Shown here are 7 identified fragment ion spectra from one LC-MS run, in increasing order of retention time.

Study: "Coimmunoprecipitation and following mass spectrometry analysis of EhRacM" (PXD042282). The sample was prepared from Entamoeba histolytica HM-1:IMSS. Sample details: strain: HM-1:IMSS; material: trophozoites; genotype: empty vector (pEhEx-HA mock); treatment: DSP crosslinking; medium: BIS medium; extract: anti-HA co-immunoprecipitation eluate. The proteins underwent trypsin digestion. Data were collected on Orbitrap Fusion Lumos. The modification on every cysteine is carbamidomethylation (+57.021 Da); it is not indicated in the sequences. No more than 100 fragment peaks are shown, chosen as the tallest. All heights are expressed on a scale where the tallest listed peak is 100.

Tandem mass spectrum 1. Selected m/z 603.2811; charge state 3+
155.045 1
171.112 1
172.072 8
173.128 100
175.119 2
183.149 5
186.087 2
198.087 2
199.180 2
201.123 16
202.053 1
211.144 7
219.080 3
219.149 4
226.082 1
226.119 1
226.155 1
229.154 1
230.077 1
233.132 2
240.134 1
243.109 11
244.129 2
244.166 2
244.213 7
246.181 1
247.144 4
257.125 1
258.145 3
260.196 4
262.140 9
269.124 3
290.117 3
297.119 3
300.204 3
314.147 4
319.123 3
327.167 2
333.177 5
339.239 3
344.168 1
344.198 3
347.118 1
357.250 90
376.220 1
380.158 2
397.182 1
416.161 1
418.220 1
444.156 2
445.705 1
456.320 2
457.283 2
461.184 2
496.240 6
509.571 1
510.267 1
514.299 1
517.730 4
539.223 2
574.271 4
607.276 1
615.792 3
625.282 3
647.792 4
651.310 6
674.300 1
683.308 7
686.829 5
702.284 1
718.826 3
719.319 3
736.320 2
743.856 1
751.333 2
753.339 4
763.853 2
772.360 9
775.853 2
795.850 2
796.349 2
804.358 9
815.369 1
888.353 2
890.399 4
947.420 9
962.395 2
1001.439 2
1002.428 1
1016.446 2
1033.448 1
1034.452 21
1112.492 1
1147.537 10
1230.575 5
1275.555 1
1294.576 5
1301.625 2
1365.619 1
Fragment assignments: 262.14: y2+ +DK, 333.18: y3+ +A, 496.24: y4+ +Y, 625.28: y5+ +E, 753.34: y6+ +Q, 890.40: y7+ +H, 445.71: y7++, 947.42: y8+ +G, 1034.45: y9+ +S, 517.73: y9++, 1147.54: y10+ +I, 574.27: y10++, 1294.58: y11+ +M[Oxidation], 647.79: y11++, 1365.62: y12+ +A, 683.31: y12++, 718.83: y13++ +A, 775.85: y14++ +N, 804.36: y15++ +G, 201.12: b2+ +SL, 258.15: b3+ +G, 244.13: y2-H2O+, 607.28: y5-H2O+, 736.32: y6-NH3+, 1016.45: y9-H2O+, 1230.58: y11-CH4SO+, 615.79: y11-CH4SO++, 651.31: y12-CH4SO++, 674.30: y12-H2O++, 686.83: y13-CH4SO++, 772.36: y15-CH4SO++, 795.85: y15-NH3++, 240.13: b3-H2O+, 173.13: a2+, 171.11: int. LG, 172.07: int. GN, 186.09: int. NA, 219.08: int. AM[Oxidation], 243.11: int. GNA, 257.13: int. NAA, 290.12: int. AAM[Oxidation], 314.15: int. GNAA, 796.35: y15-NH3++ M+1
Peptide: SLGNAAM[Oxidation]ISGHQEYADK
Reliability: near certain

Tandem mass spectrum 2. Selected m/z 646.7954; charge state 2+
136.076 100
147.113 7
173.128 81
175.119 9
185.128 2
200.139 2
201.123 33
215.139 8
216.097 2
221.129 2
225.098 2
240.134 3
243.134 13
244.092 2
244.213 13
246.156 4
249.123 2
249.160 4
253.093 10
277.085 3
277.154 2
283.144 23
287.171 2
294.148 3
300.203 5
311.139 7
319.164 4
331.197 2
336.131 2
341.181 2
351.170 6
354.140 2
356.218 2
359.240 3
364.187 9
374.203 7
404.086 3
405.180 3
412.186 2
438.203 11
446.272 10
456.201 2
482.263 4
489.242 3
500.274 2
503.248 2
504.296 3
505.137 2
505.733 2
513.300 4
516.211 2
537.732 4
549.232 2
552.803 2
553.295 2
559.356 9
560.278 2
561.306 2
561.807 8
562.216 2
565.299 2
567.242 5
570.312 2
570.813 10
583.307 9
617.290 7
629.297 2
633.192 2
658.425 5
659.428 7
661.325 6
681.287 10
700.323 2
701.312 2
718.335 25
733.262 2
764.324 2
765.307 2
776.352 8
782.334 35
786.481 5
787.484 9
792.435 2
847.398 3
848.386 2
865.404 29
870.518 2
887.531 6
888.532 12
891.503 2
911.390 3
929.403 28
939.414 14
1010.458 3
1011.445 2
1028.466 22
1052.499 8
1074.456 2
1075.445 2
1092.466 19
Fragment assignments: 147.11: y1+ +K, 294.15: y2+ +M[Oxidation], 351.17: y3+ +G, 438.20: y4+ +S, 567.24: y5+ +E, 681.29: y6+ +N, 782.33: y7+ +T, 929.40: y8+ +F, 1092.47: y9+ +Y, 201.12: b2+ +SL, 364.19: b3+ +Y, 287.17: y3-CH4SO+, 374.20: y4-CH4SO+, 503.25: y5-CH4SO+, 549.23: y5-H2O+, 617.29: y6-CH4SO+, 718.34: y7-CH4SO+, 764.32: y7-H2O+, 765.31: y7-NH3+, 865.40: y8-CH4SO+, 911.39: y8-H2O+, 456.20: y8-H2O++, 1028.47: y9-CH4SO+, 1074.46: y9-H2O+, 1075.45: y9-NH3+, 537.73: y9-H2O++, 173.13: a2+, 216.10: int. TN, 221.13: int. FT-CO, 244.09: int. NE, 249.12: int. FT, 249.16: int. LY-CO, 277.15: int. LY, 283.14: int. YF-CO, 311.14: int. YF, 412.19: int. YFT, 136.08: Imm-Y
Peptide: SLYFTNESGM[Oxidation]K
Reliability: near certain

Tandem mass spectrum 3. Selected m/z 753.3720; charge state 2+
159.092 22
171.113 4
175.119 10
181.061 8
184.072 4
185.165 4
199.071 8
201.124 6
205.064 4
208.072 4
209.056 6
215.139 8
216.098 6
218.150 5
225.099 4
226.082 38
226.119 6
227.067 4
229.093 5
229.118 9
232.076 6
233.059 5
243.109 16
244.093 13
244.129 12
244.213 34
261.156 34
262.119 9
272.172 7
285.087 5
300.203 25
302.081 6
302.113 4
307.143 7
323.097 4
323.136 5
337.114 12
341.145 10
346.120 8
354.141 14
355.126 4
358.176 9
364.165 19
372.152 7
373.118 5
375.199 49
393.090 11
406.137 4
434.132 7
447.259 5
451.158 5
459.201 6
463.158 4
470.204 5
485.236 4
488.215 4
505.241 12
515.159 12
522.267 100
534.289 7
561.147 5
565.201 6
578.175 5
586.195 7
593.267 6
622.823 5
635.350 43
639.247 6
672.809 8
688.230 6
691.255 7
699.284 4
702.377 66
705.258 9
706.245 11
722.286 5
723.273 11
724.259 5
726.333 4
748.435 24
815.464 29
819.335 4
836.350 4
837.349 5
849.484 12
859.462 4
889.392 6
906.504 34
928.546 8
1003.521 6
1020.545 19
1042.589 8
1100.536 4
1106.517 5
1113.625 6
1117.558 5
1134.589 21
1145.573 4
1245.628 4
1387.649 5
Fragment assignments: 261.16: y2+ +NK, 375.20: y3+ +N, 522.27: y4+ +F, 635.35: y5+ +I, 748.44: y6+ +L, 849.48: y7+ +T, 906.50: y8+ +G, 1020.55: y9+ +N, 1134.59: y10+ +N, 244.09: b2+ +EN, 372.15: b3+ +Q, 244.13: y2-NH3+, 358.18: y3-NH3+, 505.24: y4-NH3+, 1003.52: y9-NH3+, 1117.56: y10-NH3+, 1245.63: y11-NH3+, 622.82: y11-H2O++, 226.08: b2-H2O+, 227.07: b2-NH3+, 354.14: b3-H2O+, 355.13: b3-NH3+, 639.25: b6-H2O+, 216.10: a2+, 215.14: int. TL, 229.09: int. NN, 243.11: int. NQ, 262.12: int. FN
Peptide: ENQNNGTLIFNNK
Reliability: near certain

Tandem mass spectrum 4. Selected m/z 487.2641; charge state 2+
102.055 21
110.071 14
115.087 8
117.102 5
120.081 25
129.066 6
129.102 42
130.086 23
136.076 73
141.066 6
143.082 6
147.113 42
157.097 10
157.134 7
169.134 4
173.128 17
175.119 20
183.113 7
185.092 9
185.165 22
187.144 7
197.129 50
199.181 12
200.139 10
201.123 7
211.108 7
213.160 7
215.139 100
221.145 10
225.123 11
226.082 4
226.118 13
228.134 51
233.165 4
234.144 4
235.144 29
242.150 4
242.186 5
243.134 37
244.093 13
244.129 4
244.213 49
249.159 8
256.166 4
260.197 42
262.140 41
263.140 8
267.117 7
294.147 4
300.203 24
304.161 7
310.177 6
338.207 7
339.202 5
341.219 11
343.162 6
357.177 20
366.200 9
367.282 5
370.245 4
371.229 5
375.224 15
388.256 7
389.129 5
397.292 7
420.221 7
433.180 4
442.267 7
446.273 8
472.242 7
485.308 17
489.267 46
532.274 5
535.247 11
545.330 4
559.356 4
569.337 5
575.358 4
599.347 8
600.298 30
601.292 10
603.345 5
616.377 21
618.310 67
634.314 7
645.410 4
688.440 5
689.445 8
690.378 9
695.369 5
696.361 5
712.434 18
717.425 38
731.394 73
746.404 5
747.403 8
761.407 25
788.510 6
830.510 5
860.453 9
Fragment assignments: 147.11: y1+ +K, 262.14: y2+ +D, 375.22: y3+ +I, 489.27: y4+ +N, 618.31: y5+ +E, 731.39: y6+ +L, 366.20: y6++, 243.13: b2+ +EL, 129.10: y1-H2O+, 130.09: y1-NH3+, 244.13: y2-H2O+, 472.24: y4-NH3+, 600.30: y5-H2O+, 225.12: b2-H2O+, 338.21: b3-H2O+, 102.06: a1+, 215.14: a2+, 343.16: int. NID, 357.18: int. LEN
Peptide: ELLENIDK
Reliability: near certain

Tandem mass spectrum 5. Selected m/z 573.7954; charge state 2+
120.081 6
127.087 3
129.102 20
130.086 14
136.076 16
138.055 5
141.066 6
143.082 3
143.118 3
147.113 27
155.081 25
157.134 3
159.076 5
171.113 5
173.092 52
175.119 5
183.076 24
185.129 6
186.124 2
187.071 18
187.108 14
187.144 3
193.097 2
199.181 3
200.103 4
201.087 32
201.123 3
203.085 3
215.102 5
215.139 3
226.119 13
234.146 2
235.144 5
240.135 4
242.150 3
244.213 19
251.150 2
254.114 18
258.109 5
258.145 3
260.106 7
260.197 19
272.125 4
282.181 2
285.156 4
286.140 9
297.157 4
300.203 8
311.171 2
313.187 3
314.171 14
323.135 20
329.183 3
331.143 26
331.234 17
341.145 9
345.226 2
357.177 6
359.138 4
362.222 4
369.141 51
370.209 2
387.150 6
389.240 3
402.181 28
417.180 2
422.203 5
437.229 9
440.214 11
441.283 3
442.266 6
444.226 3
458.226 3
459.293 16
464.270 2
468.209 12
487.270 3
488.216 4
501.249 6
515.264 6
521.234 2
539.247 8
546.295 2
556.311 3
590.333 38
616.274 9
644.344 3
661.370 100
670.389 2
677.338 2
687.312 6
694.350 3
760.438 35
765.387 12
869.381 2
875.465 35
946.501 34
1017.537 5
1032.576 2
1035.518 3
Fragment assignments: 147.11: y1+ +K, 260.20: y2+ +I, 331.23: y3+ +A, 459.29: y4+ +Q, 590.33: y5+ +M, 661.37: y6+ +A, 760.44: y7+ +V, 875.47: y8+ +D, 946.50: y9+ +A, 1017.54: y10+ +A, 201.09: b2+ +EA, 272.13: b3+ +A, 387.15: b4+ +D, 129.10: y1-H2O+, 130.09: y1-NH3+, 441.28: y4-H2O+, 442.27: y4-NH3+, 644.34: y6-NH3+, 183.08: b2-H2O+, 254.11: b3-H2O+, 369.14: b4-H2O+, 468.21: b5-H2O+, 539.25: b6-H2O+, 869.38: b9-H2O+, 173.09: a2+, 143.08: int. AA, 143.12: int. VA-CO, 157.13: int. AI-CO, 159.08: int. AD-CO, 171.11: int. VA, 185.13: int. AI, 187.07: int. AD, 187.11: int. DV-CO, 200.10: int. QA, 203.09: int. AM, 215.10: int. DV, 258.11: int. AAD, 260.11: int. MQ, 286.14: int. ADV, 313.19: int. QAI, 331.14: int. AMQ, 357.18: int. AADV, 402.18: int. AMQA, 417.18: int. DVAM, 444.23: int. MQAI
Peptide: EAADVAMQAIK
Reliability: near certain

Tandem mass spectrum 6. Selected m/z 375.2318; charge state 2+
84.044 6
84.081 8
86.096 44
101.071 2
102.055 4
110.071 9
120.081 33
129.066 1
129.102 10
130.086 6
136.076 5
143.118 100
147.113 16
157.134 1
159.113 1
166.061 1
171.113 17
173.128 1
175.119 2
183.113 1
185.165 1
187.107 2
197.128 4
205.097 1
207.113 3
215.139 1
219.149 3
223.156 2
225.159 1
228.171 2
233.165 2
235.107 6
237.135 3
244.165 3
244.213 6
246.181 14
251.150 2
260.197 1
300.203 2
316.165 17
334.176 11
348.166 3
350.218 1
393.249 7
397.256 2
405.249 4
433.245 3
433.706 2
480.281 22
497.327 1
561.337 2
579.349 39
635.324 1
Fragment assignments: 147.11: y1+ +K, 246.18: y2+ +V, 393.25: y3+ +F, 480.28: y4+ +S, 579.35: y5+ +V, 171.11: b2+ +GI, 129.10: y1-H2O+, 130.09: y1-NH3+, 228.17: y2-H2O+, 561.34: y5-H2O+, 143.12: a2+, 159.11: int. VS-CO, 187.11: int. VS, 207.11: int. SF-CO, 235.11: int. SF, 316.17: int. VSF-H2O, 334.18: int. VSF, 433.25: int. VSFV, 84.08: Imm-K-NH3, 86.10: Imm-L/I, 120.08: Imm-F
Peptide: GIVSFVK
Reliability: near certain

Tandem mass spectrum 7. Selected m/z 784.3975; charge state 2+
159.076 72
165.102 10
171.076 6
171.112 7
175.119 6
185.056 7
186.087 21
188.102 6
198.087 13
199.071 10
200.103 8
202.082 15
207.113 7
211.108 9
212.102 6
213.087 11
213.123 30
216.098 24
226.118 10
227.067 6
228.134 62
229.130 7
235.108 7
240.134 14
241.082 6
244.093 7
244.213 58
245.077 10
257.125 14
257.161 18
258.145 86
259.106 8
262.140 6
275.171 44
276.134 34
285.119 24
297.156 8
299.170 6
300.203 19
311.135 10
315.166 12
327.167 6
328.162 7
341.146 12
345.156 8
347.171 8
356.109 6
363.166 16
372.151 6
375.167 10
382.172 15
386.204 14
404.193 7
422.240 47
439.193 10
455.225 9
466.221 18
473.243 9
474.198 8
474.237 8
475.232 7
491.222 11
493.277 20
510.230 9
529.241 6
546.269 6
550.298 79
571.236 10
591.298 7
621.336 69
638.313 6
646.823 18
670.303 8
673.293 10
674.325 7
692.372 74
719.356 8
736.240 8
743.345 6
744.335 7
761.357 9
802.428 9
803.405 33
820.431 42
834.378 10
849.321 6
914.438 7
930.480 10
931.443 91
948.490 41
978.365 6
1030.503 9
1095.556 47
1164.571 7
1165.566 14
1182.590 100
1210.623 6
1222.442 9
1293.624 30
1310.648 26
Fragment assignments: 275.17: y2+ +QK, 422.24: y3+ +F, 493.28: y4+ +A, 550.30: y5+ +G, 621.34: y6+ +A, 692.37: y7+ +A, 820.43: y8+ +Q, 948.49: y9+ +Q, 1095.56: y10+ +F, 1182.59: y11+ +S, 1310.65: y12+ +Q, 159.08: b2+ +SA, 258.15: b3+ +V, 386.20: b4+ +Q, 1293.62: b13+, 257.16: y2-H2O+, 803.41: y8-NH3+, 1164.57: y11-H2O+, 1165.57: y11-NH3+, 646.82: y12-H2O++, 240.13: b3-H2O+, 455.23: b5-H2O+, 171.11: int. AV, 188.10: int. QS-CO, 198.09: int. QS-H2O, 200.10: int. QA, 207.11: int. SF-CO, 216.10: int. QS, 228.13: int. VQ, 229.13: int. QQ-CO, 235.11: int. SF, 257.13: int. QQ, 276.13: int. FQ, 297.16: int. VQS-H2O, 299.17: int. AVQ, 315.17: int. VQS, 328.16: int. QQA, 345.16: int. QSF-H2O, 347.17: int. AFQ, 363.17: int. QSF, 404.19: int. FQQ, 475.23: int. FQQA, 491.22: int. QSFQ
Peptide: SAVQSFQQAAGAFQK
Reliability: near certain